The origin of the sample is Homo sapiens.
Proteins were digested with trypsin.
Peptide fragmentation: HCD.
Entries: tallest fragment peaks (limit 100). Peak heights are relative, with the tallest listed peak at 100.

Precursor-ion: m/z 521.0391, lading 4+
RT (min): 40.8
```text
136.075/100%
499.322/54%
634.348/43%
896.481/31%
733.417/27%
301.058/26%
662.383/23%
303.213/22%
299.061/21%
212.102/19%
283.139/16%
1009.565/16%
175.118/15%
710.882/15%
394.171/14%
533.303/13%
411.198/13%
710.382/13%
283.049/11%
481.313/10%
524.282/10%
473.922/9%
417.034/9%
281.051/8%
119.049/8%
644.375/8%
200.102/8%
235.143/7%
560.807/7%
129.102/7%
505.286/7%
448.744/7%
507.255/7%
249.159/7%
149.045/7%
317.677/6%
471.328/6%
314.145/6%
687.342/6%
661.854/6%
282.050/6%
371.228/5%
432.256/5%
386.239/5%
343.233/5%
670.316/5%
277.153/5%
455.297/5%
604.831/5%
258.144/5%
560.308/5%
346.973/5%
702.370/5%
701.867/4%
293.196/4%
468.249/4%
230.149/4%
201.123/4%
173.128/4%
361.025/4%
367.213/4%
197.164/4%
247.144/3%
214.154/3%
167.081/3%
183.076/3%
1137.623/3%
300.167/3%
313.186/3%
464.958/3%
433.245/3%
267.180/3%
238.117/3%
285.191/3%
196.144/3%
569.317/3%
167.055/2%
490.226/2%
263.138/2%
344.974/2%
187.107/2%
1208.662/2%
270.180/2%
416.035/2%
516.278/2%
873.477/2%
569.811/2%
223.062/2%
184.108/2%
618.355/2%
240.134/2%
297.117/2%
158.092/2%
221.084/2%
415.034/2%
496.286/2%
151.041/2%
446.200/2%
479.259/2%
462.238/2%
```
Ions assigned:
- 175.118: y1
- 303.213: y2
- 432.256: y3
- 533.303: y4
- 634.348: y5
- 317.677: y5^2
- 733.417: y6
- 367.213: y6^2
- 896.481: y7
- 448.744: y7^2
- 1009.565: y8
- 505.286: y8^2
- 1137.623: y9
- 569.317: y9^2
- 1208.662: y10
- 604.831: y10^2
- 661.854: y11^2
- 710.382: y12^2
- 473.922: y12^3
- 230.149: b2
- 386.239: b4
- 499.322: b5
- 662.383: b6
- 873.477: b8
- 158.092: y1-17
- 516.278: y4-17
- 560.308: y9-18^2
- 560.807: y9-17^2
- 701.867: y12-17^2
- 481.313: b5-18
- 644.375: b6-18
- 471.328: a5
- 173.128: TV-28 internal
- 184.108: PN-28 internal
- 200.102: AQ internal
- 201.123: TV internal
- 212.102: PN internal
- 235.143: YV-28 internal
- 240.134: EK-18 internal
- 249.159: IY-28 internal
- 258.144: EK internal
- 263.138: YV internal
- 270.180: VGI internal
- 277.153: IY internal
- 283.139: PNA internal
- 313.186: AQI internal
- 314.145: NAQ internal
- 371.228: TVGI internal
- 411.198: PNAQ internal
- 433.245: VGIY internal
- 446.200: YPNA internal
- 524.282: PNAQI internal
- 687.342: PNAQIY internal
- 136.075: immonium Y
- 702.370: y12-17^2 isotope
- 710.882: y12^2 isotope
Rank 1: KTVGIYPNAQIYVTTEKR (99%)
PTMs: none | Molecular formula: C94H153N25O28 | Precursor mass error: -2.1 ppm | Explained intensity: 74% | Bonds covered: 15 of 17 | Source protein: Alpha-N-acetylgalactosaminide alpha-2,6-sialyltransferase 3 (ST6GALNAC3, Q8NDV1) | Protein's organism: Homo sapiens | Observed mass: 2080.127 Da